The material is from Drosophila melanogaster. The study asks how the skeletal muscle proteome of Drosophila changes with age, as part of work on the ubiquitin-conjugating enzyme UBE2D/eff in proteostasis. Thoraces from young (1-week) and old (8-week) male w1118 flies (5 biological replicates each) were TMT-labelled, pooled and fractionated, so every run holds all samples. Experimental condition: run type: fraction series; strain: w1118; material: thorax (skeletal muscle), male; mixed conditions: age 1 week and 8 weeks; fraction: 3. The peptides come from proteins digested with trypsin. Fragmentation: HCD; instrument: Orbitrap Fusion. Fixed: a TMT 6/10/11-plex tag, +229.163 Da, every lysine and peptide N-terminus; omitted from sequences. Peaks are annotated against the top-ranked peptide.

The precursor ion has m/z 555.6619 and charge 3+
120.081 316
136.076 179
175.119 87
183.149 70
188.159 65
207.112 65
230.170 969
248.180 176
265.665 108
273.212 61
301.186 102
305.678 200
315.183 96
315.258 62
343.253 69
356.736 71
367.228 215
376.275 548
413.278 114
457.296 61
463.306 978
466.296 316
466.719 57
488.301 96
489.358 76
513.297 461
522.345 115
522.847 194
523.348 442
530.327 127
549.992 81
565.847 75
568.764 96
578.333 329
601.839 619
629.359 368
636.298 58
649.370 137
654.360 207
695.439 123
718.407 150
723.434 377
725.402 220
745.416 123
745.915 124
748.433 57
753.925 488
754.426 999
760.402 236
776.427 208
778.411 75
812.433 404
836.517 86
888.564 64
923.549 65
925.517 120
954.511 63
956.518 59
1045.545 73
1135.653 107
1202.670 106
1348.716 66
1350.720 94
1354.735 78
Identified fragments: 120.081 (Imm-F) | 230.170 (cleaved tag) | 265.665 (b3++) | 305.678 (b4-NH3++) | 376.275 (y1) | 463.306 (y2) | 513.297 (b3-NH3) | 530.327 (b3) | 578.333 (y3) | 601.839 (b9++) | 723.434 (b5-NH3) | 725.402 (y4) | 812.433 (y5) | 836.517 (b6-NH3) | 923.549 (b7-NH3) | 925.517 (y6) | 1135.653 (y8) | 1202.670 (b9)
Suggested sequence: GSRPLLSFDSK
P(correct): 99%
Modifications: only the fixed ones
Theoretical neutral mass: 1663.9663 Da
Organism: Drosophila melanogaster
Observed mass: 1663.964 Da
Order taken from the database: G1-R3, P4-L5